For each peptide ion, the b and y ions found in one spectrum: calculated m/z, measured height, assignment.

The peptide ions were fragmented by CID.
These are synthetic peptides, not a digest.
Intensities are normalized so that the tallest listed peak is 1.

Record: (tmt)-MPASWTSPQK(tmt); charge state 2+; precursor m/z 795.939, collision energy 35
[361.21, 0.38] [b(1)]
[376.28, 0.14] [y(1)]
[458.26, 0.02] [b(2)]
[504.33, 0.03] [y(2)]
[529.30, 0.07] [b(3)]
[601.39, 0.62] [y(3)]
[615.84, 0.08] [y(9)++]
[616.33, 0.14] [b(4)]
[688.42, 0.28] [y(4)]
[789.47, 0.08] [y(5)]
[802.41, 0.04] [b(5)]
[903.46, 0.12] [b(6)]
[975.55, 0.13] [y(6)]
[990.49, 0.19] [b(7)]
[1062.58, 0.13] [y(7)]
[1133.62, 0.03] [y(8)]
[1215.60, 0.06] [b(9)]
[1230.67, 1.00] [y(9)]

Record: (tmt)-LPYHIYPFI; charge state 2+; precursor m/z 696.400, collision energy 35
[279.17, 0.05] [y(2)]
[343.25, 0.03] [b(1)]
[370.72, 0.22] [b(4)++]
[376.22, 0.38] [y(3)]
[427.26, 0.23] [b(5)++]
[508.79, 0.28] [b(6)++]
[539.29, 0.29] [y(4)]
[557.32, 0.07] [b(7)++]
[603.37, 0.09] [b(3)]
[630.85, 0.29] [b(8)++]
[652.37, 0.10] [y(5)]
[740.43, 0.15] [b(4)]
[789.43, 0.01] [y(6)]
[853.51, 0.42] [b(5)]
[1016.58, 1.00] [b(6)]
[1049.55, 0.03] [y(8)]

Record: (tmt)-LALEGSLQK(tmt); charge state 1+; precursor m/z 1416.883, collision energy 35
[414.29, 0.08] [b(2)]
[504.33, 0.20] [y(2)]
[527.38, 0.16] [b(3)]
[617.42, 0.17] [y(3)]
[656.42, 0.44] [b(4)]
[704.45, 0.14] [y(4)]
[713.44, 0.20] [b(5)]
[761.47, 0.84] [y(5)]
[800.47, 0.48] [b(6)]
[890.51, 0.34] [y(6)]
[913.56, 0.42] [b(7)]
[1003.60, 0.41] [y(7)]
[1041.61, 1.00] [b(8)]
[1074.64, 0.78] [y(8)]

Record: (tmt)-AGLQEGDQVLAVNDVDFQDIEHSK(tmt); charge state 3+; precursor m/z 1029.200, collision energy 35
[301.21, 0.10] [b(1)]
[358.23, 0.03] [b(2)]
[365.21, 0.02] [y(4)++]
[376.28, 0.35] [y(1)]
[421.75, 0.08] [y(5)++]
[463.31, 0.60] [y(2)]
[471.31, 0.31] [b(3)]
[479.26, 0.12] [y(6)++]
[543.29, 0.17] [y(7)++]
[599.37, 0.70] [b(4)]
[600.37, 0.66] [y(3)]
[616.83, 0.62] [y(8)++]
[674.34, 0.26] [y(9)++]
[723.87, 0.48] [y(10)++]
[728.41, 0.48] [b(5)]
[729.41, 0.86] [y(4)]
[781.39, 0.06] [y(11)++]
[785.44, 0.22] [b(6)]
[838.41, 0.40] [y(12)++]
[842.49, 0.47] [y(5)]
[887.94, 0.24] [y(13)++]
[900.46, 1.00] [b(7)]
[923.46, 0.40] [y(14)++]
[957.52, 0.69] [y(6)]
[980.00, 0.27] [y(15)++]
[1085.58, 0.57] [y(7)]
[1093.57, 0.19] [y(17)++]
[1127.59, 0.77] [b(9)]
[1179.59, 0.08] [y(19)++]
[1232.65, 0.38] [y(8)]
[1240.67, 0.86] [b(10)]
[1244.11, 0.07] [y(20)++]
[1311.71, 0.65] [b(11)]
[1347.67, 0.74] [y(9)]
[1355.66, 0.28] [b(23)++]
[1393.20, 0.07] [y(23)++]
[1410.78, 0.70] [b(12)]
[1446.74, 0.20] [y(10)]
[1524.82, 0.07] [b(13)]
[1561.77, 0.14] [y(11)]
[1639.85, 0.28] [b(14)]
[1675.81, 0.35] [y(12)]
[1738.92, 0.15] [b(15)]
[1774.88, 0.16] [y(13)]
[1845.92, 0.07] [y(14)]
[1853.94, 0.16] [b(16)]
[1959.00, 0.02] [y(15)]

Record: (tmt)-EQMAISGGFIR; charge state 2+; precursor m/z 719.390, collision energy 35
[288.20, 0.06] [y(2)]
[359.21, 0.71] [b(1)]
[375.22, 0.03] [y(7)++]
[435.27, 0.08] [y(3)]
[487.27, 0.63] [b(2)]
[492.29, 0.08] [y(4)]
[549.31, 0.27] [y(5)]
[618.31, 0.65] [b(3)]
[636.35, 0.83] [y(6)]
[689.35, 1.00] [b(4)]
[749.43, 0.49] [y(7)]
[802.43, 0.96] [b(5)]
[820.47, 0.72] [y(8)]
[889.47, 0.34] [b(6)]
[946.49, 0.15] [b(7)]
[951.51, 0.61] [y(9)]
[1003.51, 0.73] [b(8)]
[1079.57, 0.99] [y(10)]
[1150.58, 0.70] [b(9)]
[1263.66, 0.55] [b(10)]

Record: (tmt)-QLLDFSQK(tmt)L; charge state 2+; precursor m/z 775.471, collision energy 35
[358.23, 0.29] [b(1)]
[471.31, 0.27] [b(2)]
[489.36, 0.12] [y(2)]
[584.40, 0.22] [b(3)]
[617.42, 0.08] [y(3)]
[699.42, 1.00] [b(4)]
[704.45, 0.20] [y(4)]
[709.92, 0.61] [b(8)++]
[846.49, 0.12] [b(5)]
[851.52, 0.95] [y(5)]
[933.52, 0.07] [b(6)]
[966.55, 0.40] [y(6)]
[1061.58, 0.10] [b(7)]
[1079.63, 0.33] [y(7)]
[1192.71, 0.30] [y(8)]

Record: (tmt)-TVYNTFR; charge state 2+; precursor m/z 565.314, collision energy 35
[175.12, 0.34] [y(1)]
[322.19, 0.14] [y(2)]
[331.22, 0.39] [b(1)]
[400.21, 0.01] [y(6)++]
[423.24, 0.09] [y(3)]
[430.29, 0.55] [b(2)]
[537.28, 0.12] [y(4)]
[593.35, 0.53] [b(3)]
[700.34, 0.47] [y(5)]
[707.39, 0.74] [b(4)]
[799.41, 0.56] [y(6)]
[808.44, 1.00] [b(5)]
[955.51, 0.53] [b(6)]

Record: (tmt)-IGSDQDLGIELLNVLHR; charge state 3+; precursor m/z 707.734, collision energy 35
[312.18, 0.29] [y(2)]
[319.69, 0.01] [y(5)++]
[343.25, 0.09] [b(1)]
[376.23, 0.09] [y(6)++]
[400.28, 0.04] [b(2)]
[425.26, 0.39] [y(3)]
[432.77, 0.10] [y(7)++]
[487.31, 0.06] [b(3)]
[497.30, 0.15] [y(8)++]
[524.33, 0.22] [y(4)]
[553.84, 0.14] [y(9)++]
[582.35, 0.27] [y(10)++]
[602.33, 0.19] [b(4)]
[638.37, 1.00] [y(5)]
[696.40, 0.08] [y(12)++]
[730.39, 0.08] [b(5)]
[751.46, 0.75] [y(6)]
[760.43, 0.05] [y(13)++]
[845.42, 0.70] [b(6)]
[864.54, 0.45] [y(7)]
[889.97, 0.07] [y(16)++]
[958.50, 0.45] [b(7)]
[974.04, 0.58] [b(16)++]
[993.58, 0.62] [y(8)]
[1015.53, 0.92] [b(8)]
[1106.67, 0.06] [y(9)]
[1128.61, 0.22] [b(9)]
[1163.69, 0.19] [y(10)]
[1257.65, 0.22] [b(10)]
[1276.77, 0.02] [y(11)]
[1370.74, 0.07] [b(11)]
[1483.82, 0.02] [b(12)]
[1810.02, 0.02] [b(15)]

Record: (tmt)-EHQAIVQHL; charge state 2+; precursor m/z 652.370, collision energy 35
[269.16, 0.34] [y(2)]
[348.19, 0.15] [b(4)++]
[359.21, 0.05] [b(1)]
[397.22, 0.07] [y(3)]
[404.73, 0.24] [b(5)++]
[454.26, 0.18] [b(6)++]
[496.29, 0.25] [y(4)]
[518.29, 0.47] [b(7)++]
[586.82, 0.78] [b(8)++]
[609.37, 0.06] [y(5)]
[624.33, 0.10] [b(3)]
[680.41, 0.04] [y(6)]
[695.37, 0.17] [b(4)]
[808.47, 0.52] [y(7)]
[907.52, 0.66] [b(6)]
[945.53, 0.05] [y(8)]
[1035.58, 1.00] [b(7)]

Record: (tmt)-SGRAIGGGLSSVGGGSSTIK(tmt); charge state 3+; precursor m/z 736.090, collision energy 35
[265.67, 0.02] [b(3)++]
[301.18, 0.02] [b(4)++]
[317.20, 0.02] [b(1)]
[357.73, 0.01] [b(5)++]
[376.28, 0.53] [y(1)]
[386.24, 0.02] [b(6)++]
[411.25, 0.01] [y(6)++]
[443.26, 0.07] [b(8)++]
[468.27, 0.02] [y(8)++]
[489.36, 0.30] [y(2)]
[499.80, 0.06] [b(9)++]
[517.81, 0.02] [y(9)++]
[530.32, 0.04] [b(3)]
[543.32, 0.29] [b(10)++]
[561.32, 0.02] [y(10)++]
[586.83, 0.90] [b(11)++]
[590.41, 0.29] [y(3)]
[601.36, 0.04] [b(4)]
[604.84, 0.03] [y(11)++]
[636.37, 0.48] [b(12)++]
[661.38, 0.04] [y(12)++]
[664.88, 0.29] [b(13)++]
[677.44, 0.39] [y(4)]
[689.89, 0.03] [y(13)++]
[693.39, 0.44] [b(14)++]
[714.45, 0.47] [b(5)]
[718.40, 0.09] [y(14)++]
[721.90, 0.30] [b(15)++]
[746.91, 0.04] [y(15)++]
[764.47, 0.21] [y(5)]
[765.42, 0.39] [b(16)++]
[771.47, 0.03] [b(6)]
[803.45, 0.02] [y(16)++]
[808.93, 0.26] [b(17)++]
[821.49, 0.22] [y(6)]
[828.49, 0.09] [b(7)]
[838.97, 0.03] [y(17)++]
[859.46, 0.33] [b(18)++]
[878.51, 0.30] [y(7)]
[885.51, 0.08] [b(8)]
[916.00, 0.13] [b(19)++]
[917.02, 0.16] [y(18)++]
[935.54, 1.00] [y(8)]
[945.53, 0.12] [y(19)++]
[998.59, 0.10] [b(9)]
[1034.60, 0.18] [y(9)]
[1085.63, 0.08] [b(10)]
[1121.64, 0.09] [y(10)]
[1172.66, 0.10] [b(11)]
[1208.67, 0.04] [y(11)]
[1271.73, 0.09] [b(12)]
[1328.75, 0.02] [b(13)]
[1385.77, 0.01] [b(14)]
[1492.82, 0.01] [y(15)]

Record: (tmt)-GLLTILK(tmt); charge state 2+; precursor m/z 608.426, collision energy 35
[287.19, 0.28] [b(1)]
[376.28, 0.70] [y(1)]
[400.28, 0.67] [b(2)]
[489.36, 0.89] [y(2)]
[513.36, 0.82] [b(3)]
[602.44, 0.41] [y(3)]
[614.41, 0.33] [b(4)]
[703.49, 1.00] [y(4)]
[727.49, 0.60] [b(5)]
[816.58, 0.66] [y(5)]
[840.58, 0.52] [b(6)]
[929.66, 0.17] [y(6)]

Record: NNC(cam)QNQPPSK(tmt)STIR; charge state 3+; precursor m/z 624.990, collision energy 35
[229.09, 0.01] [b(2)]
[389.25, 0.03] [y(3)]
[460.79, 0.02] [y(6)++]
[476.28, 0.03] [y(4)]
[509.32, 0.05] [y(7)++]
[517.18, 0.02] [b(4)]
[557.84, 1.00] [y(8)++]
[631.23, 0.01] [b(5)]
[678.89, 0.15] [y(10)++]
[699.34, 0.01] [b(10)++]
[742.92, 0.27] [y(11)++]
[759.28, 0.09] [b(6)]
[822.94, 0.21] [y(12)++]
[849.93, 0.02] [b(13)++]
[856.34, 0.01] [b(7)]

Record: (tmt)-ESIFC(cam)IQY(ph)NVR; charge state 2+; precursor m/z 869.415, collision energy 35
[274.19, 0.03] [y(2)]
[359.21, 0.46] [b(1)]
[388.23, 0.06] [y(3)]
[446.24, 0.52] [b(2)]
[516.72, 0.01] [y(7)++]
[559.33, 0.59] [b(3)]
[590.25, 0.03] [y(8)++]
[631.26, 0.17] [y(4)]
[690.31, 0.03] [y(10)++]
[706.40, 1.00] [b(4)]
[759.32, 0.16] [y(5)]
[872.40, 0.07] [y(6)]
[979.51, 0.51] [b(6)]
[1032.43, 0.58] [y(7)]
[1107.57, 0.38] [b(7)]
[1179.50, 0.91] [y(8)]
[1292.59, 0.23] [y(9)]
[1350.60, 0.12] [b(8)]
[1379.62, 0.56] [y(10)]
[1464.64, 0.15] [b(9)]
[1563.71, 0.26] [b(10)]